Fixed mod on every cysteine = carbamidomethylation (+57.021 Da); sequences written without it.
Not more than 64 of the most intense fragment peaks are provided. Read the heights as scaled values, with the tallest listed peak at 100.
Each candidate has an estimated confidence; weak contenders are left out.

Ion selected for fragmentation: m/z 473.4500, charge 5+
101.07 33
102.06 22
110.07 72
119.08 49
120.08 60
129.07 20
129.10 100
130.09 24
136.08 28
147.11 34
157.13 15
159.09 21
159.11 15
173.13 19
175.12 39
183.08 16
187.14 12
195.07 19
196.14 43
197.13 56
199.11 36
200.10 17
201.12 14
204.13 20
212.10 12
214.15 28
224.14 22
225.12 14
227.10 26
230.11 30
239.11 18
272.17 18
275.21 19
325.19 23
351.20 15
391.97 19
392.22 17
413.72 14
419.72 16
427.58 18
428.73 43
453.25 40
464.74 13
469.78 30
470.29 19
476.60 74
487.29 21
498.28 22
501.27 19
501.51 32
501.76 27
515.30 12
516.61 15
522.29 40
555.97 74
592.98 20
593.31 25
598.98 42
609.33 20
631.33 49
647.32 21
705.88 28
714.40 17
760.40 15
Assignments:
175.12	y1+
272.17	y2+
515.30	y4+
469.78	y9++
427.58	y12+++
714.40	y13++
476.60	y13+++
522.29	y14+++
555.97	y15+++
598.98	y16+++
631.33	y17+++
498.28	y4-NH3+
705.88	y13-NH3++
224.14	b2-H2O+
225.12	b2-NH3+
325.19	b3-H2O+
101.07	a1+
214.15	a2+
102.06	imm(E)
110.07	imm(H)
120.08	imm(F)
First choice: QLTQ[Deamidated]PETHFGREPAAAISRPR
Conf.: leaning, 75%
Alternative assignments: QLTQPETHFGREPAAAISRPR with an M+1 precursor (doubtful, 15%)
Taxon: Homo sapiens; Neutral mass: 2362.214 Da

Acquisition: The sample was sourced from Homo sapiens. Experimental condition: material: peripheral blood mononuclear cells; treatment: inflammatory stimulation; extract: cytoplasmic protein fraction; method: Q Exactive, shotgun LC-MS/MS. The protease used was trypsin. Precursor fragmentation: HCD.